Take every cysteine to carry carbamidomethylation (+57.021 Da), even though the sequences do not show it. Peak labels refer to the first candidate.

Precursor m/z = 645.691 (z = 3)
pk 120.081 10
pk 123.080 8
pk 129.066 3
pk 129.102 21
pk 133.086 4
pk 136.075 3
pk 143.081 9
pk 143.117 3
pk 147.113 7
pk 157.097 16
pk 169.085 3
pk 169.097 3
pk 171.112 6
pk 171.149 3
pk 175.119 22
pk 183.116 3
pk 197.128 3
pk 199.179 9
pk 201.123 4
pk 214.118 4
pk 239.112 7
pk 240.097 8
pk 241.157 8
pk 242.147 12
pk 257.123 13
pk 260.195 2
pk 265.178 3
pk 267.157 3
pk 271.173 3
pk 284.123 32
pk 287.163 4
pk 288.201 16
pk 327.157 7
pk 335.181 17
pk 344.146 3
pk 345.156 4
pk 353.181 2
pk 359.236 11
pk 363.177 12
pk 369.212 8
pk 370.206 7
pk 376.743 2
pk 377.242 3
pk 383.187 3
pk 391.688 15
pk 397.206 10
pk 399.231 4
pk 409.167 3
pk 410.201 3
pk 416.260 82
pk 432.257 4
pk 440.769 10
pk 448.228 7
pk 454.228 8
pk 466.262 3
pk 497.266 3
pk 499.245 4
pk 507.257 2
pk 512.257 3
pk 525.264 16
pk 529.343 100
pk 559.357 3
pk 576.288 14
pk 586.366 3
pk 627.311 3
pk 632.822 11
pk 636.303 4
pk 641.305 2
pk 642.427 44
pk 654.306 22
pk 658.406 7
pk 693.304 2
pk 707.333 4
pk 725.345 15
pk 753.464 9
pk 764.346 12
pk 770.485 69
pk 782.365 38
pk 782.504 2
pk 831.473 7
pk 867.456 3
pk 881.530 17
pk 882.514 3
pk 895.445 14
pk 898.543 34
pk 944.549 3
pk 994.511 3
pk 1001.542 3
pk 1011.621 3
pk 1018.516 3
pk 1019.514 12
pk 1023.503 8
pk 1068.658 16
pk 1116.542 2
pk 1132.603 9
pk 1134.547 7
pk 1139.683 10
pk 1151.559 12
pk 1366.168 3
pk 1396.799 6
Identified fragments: {"int(GA)": 129.066, "b1": 143.081, "int(LG-CO)": 143.117, "int(PA)": 169.097, "int(LG)": 171.112, "y1": 175.119, "int(LQ)": 242.147, "int(QQ)": 257.123, "y5++": 265.178, "y2-NH3": 271.173, "int(PAD)": 284.123, "y2": 288.201, "y3": 359.236, "int(LQQ)": 370.206, "int(PADL)": 397.206, "y4-NH3": 399.231, "y4": 416.260, "int(PADLG)": 454.228, "int(PADLGA)": 525.264, "y5": 529.343, "y6": 642.427, "y7-NH3": 753.464, "y7": 770.485, "y8": 898.543, "y9": 1011.621, "b11-H2O": 1019.514, "y10": 1068.658, "y11": 1139.683, "y14": 1396.799}
Top hit: [+43.0058]-VPADLGAEAGLQQLLGALR
Conf.: probable, 95%
Chemical formula: C84H143N25O27; Monoisotopic mass: 1934.0585 Da; Explained intensity: 54%; From protein: Sepiapterin reductase (SPR, P35270); Protein positions: 66-84; Precursor neutral mass: 1934.051 Da; Residues the ladder does not order: P2-L5, G6-E8

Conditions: The sample was prepared from Homo sapiens. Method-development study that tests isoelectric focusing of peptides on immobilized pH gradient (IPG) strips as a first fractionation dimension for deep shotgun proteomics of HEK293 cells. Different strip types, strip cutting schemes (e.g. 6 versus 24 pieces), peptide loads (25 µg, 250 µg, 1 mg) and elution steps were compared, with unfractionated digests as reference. Sample details: run type: fraction series; strain: HEK293; material: cells; dose: 1 mg peptide; fraction: 01. Cleaved with trypsin. Dissociation method: HCD.